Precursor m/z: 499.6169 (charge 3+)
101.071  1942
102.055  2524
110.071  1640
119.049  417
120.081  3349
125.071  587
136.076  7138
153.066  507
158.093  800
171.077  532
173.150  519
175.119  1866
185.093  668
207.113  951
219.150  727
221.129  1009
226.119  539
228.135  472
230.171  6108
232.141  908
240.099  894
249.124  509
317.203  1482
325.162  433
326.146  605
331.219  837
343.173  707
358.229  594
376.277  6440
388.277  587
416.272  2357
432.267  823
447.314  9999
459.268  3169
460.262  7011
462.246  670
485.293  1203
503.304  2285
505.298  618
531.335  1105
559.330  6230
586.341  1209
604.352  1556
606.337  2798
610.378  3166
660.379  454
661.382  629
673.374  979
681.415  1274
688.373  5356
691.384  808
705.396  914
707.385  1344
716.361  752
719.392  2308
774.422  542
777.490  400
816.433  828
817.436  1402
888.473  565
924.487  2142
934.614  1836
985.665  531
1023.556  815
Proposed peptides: {"(tmt)-TEVEQAYAK(tmt)": "99%"}
Modifications: a TMT 6/10/11-plex tag on the N-terminus and a TMT 6/10/11-plex tag on K9; Matched intensity: 54%; Cleavages seen: 8 of 8; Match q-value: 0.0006; From protein: Cdc42-interacting protein 4 (TRIP10, Q15642); Protein's organism: Homo sapiens
Fragment assignments: 376.277 = y1 | 447.314 = y2 | 610.378 = y3 | 681.415 = y4 | 331.219 = b1 | 460.262 = b2 | 559.330 = b3 | 688.373 = b4 | 816.433 = b5 | 432.267 = a2 | 531.335 = a3 | 660.379 = a4 | 101.071 = imm Q | 102.055 = imm E | 136.076 = imm Y | 230.171 = whole tag

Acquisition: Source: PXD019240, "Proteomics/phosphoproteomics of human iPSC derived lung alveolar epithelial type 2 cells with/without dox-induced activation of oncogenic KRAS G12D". Species sampled: Homo sapiens. Sample details: strain: iPSC line with NKX2-1 GFP and SFTPC tdTomato reporters; material: iPSC-derived alveolar epithelial type 2 cells; genotype: doxycycline-inducible KRAS G12D in AAVS1; extract: whole proteome; tmt mix: doxycycline vs vehicle. The enzyme used for digestion was trypsin. Mass spectrometer: Q Exactive HF-X. Charge deconvolution was applied to those fragments whose charge was readable.